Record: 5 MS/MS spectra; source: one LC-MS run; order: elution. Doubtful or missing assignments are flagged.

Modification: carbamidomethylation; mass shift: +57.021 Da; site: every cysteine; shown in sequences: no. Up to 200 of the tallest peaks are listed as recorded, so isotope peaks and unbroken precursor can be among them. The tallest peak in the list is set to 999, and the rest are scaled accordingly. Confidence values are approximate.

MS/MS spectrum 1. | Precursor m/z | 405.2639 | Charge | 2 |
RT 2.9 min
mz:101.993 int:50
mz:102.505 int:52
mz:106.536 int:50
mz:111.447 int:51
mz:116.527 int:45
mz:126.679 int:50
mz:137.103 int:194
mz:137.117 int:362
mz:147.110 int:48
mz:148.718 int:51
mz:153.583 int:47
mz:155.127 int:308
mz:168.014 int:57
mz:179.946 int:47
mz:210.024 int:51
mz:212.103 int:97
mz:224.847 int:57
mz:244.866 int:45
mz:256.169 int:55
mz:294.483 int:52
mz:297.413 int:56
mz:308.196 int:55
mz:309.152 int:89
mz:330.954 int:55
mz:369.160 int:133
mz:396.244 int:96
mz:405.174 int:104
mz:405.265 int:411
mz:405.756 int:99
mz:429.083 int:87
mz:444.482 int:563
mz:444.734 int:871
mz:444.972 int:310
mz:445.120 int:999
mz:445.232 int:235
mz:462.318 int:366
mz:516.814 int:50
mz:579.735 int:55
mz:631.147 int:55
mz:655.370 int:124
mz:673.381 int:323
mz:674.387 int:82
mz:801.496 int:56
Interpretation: K[Label:13C(6)15N(2)]PNPPIK[Label:13C(6)15N(2)]
Probability correct: 60%
Matched peaks:
* 137.117 = y1-H2O
* 155.127 = y1
* 396.244 = precursor-H2O^2
* 405.265 = precursor^2
* 462.318 = y4

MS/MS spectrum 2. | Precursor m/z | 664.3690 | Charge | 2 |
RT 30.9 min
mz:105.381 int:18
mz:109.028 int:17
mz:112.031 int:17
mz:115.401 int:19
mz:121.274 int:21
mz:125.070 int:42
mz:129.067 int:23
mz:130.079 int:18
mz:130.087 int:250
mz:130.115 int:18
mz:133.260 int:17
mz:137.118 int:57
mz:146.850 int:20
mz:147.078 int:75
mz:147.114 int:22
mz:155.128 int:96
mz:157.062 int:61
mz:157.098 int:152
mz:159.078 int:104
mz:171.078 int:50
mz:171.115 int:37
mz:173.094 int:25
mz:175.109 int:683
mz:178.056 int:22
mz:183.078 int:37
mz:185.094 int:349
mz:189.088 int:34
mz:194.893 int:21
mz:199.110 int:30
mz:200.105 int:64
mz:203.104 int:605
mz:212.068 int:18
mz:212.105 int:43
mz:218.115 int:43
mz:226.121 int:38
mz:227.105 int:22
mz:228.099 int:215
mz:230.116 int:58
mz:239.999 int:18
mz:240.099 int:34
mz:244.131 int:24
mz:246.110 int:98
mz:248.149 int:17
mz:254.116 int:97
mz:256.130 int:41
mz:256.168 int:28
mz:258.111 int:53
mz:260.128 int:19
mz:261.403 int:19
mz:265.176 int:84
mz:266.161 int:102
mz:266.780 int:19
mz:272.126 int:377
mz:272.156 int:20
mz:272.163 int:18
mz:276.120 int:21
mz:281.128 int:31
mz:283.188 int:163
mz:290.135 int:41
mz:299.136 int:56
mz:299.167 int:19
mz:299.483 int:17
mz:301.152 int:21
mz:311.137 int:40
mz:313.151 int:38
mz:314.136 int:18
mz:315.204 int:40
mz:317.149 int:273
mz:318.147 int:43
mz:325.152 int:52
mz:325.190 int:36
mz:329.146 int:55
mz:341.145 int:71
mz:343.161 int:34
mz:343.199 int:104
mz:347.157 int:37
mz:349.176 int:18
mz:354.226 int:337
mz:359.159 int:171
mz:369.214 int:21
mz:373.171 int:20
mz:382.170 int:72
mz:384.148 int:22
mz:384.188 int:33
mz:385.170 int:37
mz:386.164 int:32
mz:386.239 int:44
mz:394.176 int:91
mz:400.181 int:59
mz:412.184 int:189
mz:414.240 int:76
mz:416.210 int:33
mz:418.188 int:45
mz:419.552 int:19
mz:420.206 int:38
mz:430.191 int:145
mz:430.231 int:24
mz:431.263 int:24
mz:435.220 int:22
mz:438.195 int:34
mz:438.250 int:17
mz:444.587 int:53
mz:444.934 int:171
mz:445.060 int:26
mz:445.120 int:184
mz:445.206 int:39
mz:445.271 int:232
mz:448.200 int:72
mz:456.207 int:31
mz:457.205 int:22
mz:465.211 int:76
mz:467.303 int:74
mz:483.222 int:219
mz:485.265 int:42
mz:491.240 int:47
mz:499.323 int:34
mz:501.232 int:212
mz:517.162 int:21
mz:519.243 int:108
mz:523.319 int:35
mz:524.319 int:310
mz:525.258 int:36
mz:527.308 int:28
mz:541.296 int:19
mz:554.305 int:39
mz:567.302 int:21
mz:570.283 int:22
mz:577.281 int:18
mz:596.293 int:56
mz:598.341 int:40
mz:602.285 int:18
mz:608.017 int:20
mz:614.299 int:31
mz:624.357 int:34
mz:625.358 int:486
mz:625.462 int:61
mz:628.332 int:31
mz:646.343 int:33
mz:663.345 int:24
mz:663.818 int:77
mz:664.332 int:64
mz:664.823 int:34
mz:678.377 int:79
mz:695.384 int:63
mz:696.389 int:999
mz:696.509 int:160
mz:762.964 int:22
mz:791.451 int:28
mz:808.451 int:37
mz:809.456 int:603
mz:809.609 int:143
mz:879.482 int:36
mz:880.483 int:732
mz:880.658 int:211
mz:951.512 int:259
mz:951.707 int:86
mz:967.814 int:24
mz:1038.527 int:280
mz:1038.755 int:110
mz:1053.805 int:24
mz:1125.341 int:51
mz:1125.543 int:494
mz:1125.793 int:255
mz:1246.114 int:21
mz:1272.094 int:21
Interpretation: TTSSAAIATGLAQK[Label:13C(6)15N(2)]
Probability correct: 99%
Mass error: +0.0 ppm; Bond coverage: 11 of 13; Protein: Septum site-determining protein MinD (minD, P0AEZ5); Residues: 17-30; Taxon: Escherichia coli; Order not fixed by the main ion series: S4-A5
Matched peaks:
* 137.118 = y1-H2O
* 155.128 = y1
* 175.109 = a2
* 185.094 = b2-H2O
* 203.104 = b2
* 212.105 = int. SAA-H2O
* 228.099 = int. SSA-H2O
* 230.116 = int. SAA
* 246.110 = int. SSA
* 256.168 = int. AAI
* 258.111 = int. TSS-H2O
* 265.176 = y2-H2O
* 266.161 = y2-NH3
* 272.126 = b3-H2O
* 272.163 = int. TGL
* 276.120 = int. TSS
* 283.188 = y2
* 290.135 = b3
* 317.149 = int. SSAA
* 318.147 = int. SSAA 13C
* 343.199 = int. SAAI
* 347.157 = int. TSSA
* 354.226 = y3
* 359.159 = b4-H2O
* 420.206 = a5
* 430.191 = b5-H2O
* 448.200 = b5
* 467.303 = y4
* 491.240 = a6
* 501.232 = b6-H2O
* 519.243 = b6
* 524.319 = y5
* 554.305 = y12-H2O^2
* 614.299 = b7-H2O
* 625.358 = y6
* 678.377 = y7-H2O
* 696.389 = y7

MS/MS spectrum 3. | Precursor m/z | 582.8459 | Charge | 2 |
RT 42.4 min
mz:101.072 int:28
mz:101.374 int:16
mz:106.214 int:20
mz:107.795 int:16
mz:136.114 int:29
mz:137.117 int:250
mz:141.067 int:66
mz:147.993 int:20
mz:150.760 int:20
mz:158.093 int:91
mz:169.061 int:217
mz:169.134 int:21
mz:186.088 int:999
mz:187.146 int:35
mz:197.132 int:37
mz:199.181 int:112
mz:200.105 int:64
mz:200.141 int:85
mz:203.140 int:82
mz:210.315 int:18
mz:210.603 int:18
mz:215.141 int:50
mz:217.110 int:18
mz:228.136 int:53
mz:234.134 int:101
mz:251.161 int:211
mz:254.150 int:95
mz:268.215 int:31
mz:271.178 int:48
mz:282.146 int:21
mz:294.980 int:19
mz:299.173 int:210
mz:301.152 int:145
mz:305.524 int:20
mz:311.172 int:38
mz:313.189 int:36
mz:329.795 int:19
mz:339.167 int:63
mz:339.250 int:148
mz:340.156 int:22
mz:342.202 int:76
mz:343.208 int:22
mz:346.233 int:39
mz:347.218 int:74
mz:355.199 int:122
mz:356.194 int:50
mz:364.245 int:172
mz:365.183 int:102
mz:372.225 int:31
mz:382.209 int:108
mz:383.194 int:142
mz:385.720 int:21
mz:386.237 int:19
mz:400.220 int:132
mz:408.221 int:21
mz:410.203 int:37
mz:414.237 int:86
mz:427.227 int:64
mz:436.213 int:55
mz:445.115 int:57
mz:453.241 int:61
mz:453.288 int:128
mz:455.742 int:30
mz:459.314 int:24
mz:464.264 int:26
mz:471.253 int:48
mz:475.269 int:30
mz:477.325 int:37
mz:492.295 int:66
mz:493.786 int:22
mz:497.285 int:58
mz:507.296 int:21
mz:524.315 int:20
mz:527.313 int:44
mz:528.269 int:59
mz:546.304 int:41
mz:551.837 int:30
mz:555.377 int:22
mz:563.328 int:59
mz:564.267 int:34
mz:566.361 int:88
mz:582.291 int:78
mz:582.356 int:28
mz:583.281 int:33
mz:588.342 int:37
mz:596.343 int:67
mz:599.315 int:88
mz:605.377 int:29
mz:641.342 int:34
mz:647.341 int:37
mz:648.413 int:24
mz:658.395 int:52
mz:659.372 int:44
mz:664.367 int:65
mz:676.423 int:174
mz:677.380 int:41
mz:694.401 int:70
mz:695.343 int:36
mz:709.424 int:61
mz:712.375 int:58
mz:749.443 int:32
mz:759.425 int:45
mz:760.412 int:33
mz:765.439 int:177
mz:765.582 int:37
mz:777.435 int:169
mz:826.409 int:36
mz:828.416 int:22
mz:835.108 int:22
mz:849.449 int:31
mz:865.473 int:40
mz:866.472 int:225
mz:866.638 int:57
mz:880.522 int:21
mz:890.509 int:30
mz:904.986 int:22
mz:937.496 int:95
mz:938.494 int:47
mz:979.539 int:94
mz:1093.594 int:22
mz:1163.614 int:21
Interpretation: ANLTAQINK[Label:13C(6)15N(2)]LA
Probability correct: 99%
Mass error: +1.6 ppm; Bond coverage: 8 of 10; Protein: Small ribosomal subunit protein bS20 (rpsT, P0A7U9); Residues: 77-87; Taxon: Escherichia coli; Order not fixed by the main ion series: A1-N2, L10-A11
Matched peaks:
* 101.072 = Q immonium
* 158.093 = a2
* 169.061 = b2-NH3
* 186.088 = b2
* 203.140 = y2
* 271.178 = a3
* 282.146 = b3-NH3
* 299.173 = b3
* 301.152 = int. TAQ
* 313.189 = int. AQI
* 339.250 = y3
* 356.194 = int. QIN
* 364.245 = int. INK[Label:13C(6)15N(2)]
* 372.225 = a4
* 382.209 = b4-H2O
* 383.194 = b4-NH3
* 400.220 = b4
* 414.237 = int. LTAQ
* 427.227 = int. AQIN
* 453.241 = b5-H2O
* 453.288 = y4
* 471.253 = b5
* 477.325 = int. INK[Label:13C(6)15N(2)]L
* 492.295 = int. QINK[Label:13C(6)15N(2)]
* 566.361 = y5
* 599.315 = b6
* 694.401 = b7-H2O

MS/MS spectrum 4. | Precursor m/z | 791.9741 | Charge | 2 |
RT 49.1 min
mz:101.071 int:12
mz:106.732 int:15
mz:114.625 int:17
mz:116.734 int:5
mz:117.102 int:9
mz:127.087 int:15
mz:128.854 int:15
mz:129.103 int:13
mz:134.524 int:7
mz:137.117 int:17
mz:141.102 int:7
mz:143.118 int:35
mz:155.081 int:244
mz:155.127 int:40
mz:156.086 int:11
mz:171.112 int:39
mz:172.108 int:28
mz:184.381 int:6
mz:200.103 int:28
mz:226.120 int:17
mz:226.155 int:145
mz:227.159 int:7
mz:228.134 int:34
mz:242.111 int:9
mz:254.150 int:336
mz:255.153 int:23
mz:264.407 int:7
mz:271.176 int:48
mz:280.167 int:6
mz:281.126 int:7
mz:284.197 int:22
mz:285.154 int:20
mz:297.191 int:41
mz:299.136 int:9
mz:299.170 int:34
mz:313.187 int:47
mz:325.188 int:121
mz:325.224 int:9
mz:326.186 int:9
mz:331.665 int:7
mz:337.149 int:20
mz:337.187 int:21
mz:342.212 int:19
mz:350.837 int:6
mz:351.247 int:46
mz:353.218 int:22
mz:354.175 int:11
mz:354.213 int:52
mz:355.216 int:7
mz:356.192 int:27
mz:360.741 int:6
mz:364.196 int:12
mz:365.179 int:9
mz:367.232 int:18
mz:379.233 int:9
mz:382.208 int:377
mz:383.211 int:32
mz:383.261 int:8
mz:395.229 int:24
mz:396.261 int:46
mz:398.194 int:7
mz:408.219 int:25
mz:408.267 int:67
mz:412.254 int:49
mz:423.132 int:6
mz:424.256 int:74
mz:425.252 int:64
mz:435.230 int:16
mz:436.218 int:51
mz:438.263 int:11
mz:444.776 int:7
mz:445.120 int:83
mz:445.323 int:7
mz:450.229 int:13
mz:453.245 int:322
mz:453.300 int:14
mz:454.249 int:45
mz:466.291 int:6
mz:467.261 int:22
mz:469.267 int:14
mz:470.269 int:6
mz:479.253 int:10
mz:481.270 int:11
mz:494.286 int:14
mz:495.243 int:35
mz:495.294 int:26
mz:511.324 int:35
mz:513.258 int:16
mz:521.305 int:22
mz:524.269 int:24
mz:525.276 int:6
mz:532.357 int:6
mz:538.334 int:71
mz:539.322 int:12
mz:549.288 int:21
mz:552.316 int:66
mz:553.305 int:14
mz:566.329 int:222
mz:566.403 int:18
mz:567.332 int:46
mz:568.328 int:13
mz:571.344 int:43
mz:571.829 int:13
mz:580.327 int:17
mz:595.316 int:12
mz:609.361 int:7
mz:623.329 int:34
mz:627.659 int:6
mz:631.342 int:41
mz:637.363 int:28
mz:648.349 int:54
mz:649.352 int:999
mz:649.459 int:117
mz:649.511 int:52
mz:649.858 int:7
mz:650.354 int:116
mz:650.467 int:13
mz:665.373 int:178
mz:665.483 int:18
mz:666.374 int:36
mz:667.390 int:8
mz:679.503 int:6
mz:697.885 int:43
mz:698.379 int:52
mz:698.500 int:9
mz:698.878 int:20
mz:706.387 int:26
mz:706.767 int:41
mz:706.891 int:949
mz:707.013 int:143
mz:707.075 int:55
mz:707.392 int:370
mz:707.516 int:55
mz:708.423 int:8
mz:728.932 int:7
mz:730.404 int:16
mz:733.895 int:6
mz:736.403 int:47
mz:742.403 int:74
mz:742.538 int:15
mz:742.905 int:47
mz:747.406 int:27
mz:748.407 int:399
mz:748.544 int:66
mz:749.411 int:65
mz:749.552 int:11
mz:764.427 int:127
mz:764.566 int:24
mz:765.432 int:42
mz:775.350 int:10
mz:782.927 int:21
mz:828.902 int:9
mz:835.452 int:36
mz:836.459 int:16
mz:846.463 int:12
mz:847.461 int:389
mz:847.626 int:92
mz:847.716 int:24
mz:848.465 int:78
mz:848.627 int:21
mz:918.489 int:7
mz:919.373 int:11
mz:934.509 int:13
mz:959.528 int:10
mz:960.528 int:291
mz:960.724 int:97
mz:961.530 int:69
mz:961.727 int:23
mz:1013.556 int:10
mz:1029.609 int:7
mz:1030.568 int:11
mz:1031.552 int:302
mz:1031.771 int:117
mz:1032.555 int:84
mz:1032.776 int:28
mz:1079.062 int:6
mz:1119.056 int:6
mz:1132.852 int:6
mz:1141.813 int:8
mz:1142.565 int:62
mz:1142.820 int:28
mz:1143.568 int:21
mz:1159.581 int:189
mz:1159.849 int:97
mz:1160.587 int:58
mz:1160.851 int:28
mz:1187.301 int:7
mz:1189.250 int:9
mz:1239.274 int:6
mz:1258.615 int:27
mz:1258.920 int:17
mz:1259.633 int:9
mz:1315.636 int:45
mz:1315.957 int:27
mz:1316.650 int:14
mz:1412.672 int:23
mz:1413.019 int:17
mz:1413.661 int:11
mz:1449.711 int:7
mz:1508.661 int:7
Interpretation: VAPGVQALVVPGSGPVK[Label:13C(6)15N(2)]
Probability correct: 95%
Mass error: +0.2 ppm; Bond coverage: 8 of 16; Protein: 3-isopropylmalate dehydratase large subunit (leuC, Q8XA00); Residues: 367-383; Taxon: Escherichia coli; Order not fixed by the main ion series: V1-A2, P3-G4, A7-G12, P15-V16
Matched peaks:
* 101.071 = Q immonium
* 137.117 = y1-H2O
* 143.118 = a2
* 155.127 = y1
* 171.112 = b2
* 297.191 = a4
* 325.188 = b4
* 326.186 = b4 13C
* 351.247 = y3
* 396.261 = a5
* 408.267 = y4
* 424.256 = b5
* 495.294 = y5
* 552.316 = b6
* 571.344 = y12-H2O^2
* 571.829 = y12-NH3^2

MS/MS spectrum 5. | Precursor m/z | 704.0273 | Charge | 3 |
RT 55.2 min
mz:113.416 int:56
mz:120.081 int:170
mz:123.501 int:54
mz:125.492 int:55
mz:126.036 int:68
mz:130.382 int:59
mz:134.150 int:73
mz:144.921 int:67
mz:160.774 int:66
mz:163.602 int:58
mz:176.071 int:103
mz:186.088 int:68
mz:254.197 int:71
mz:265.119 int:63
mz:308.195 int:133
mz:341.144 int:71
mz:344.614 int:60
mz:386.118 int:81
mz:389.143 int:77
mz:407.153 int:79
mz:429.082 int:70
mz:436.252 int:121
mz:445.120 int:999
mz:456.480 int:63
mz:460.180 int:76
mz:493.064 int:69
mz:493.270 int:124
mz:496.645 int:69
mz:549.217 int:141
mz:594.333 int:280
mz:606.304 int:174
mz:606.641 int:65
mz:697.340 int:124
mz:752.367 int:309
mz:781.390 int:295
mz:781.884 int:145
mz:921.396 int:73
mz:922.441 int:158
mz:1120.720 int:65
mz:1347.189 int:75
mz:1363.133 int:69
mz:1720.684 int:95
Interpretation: EYNAAPPLQGFGISAPDQVK[Label:13C(6)15N(2)]
Probability correct: 60%
Matched peaks:
* 120.081 = F immonium
* 254.197 = y2
* 265.119 = a2
* 389.143 = b3-H2O
* 407.153 = b3
* 460.180 = b4-H2O
* 549.217 = b5
* 594.333 = y5

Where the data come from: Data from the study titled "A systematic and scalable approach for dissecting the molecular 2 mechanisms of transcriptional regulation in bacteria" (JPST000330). The origin of the sample is Escherichia coli. The sample was digested using trypsin. Measured on LTQ Orbitrap Elite (HCD).